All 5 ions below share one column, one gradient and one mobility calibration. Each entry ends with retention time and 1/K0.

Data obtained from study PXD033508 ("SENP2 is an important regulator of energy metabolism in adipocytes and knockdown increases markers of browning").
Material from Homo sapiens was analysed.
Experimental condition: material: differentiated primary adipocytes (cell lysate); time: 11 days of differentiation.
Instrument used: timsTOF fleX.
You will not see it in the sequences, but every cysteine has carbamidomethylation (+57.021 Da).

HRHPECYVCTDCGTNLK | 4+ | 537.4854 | 6.6 min | 0.816
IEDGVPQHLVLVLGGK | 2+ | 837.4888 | 48.5 min | 1.064
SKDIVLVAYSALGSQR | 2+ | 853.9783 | 47.0 min | 1.052
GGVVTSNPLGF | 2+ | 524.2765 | 50.7 min | 0.810
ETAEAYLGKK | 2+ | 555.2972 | 6.9 min | 0.870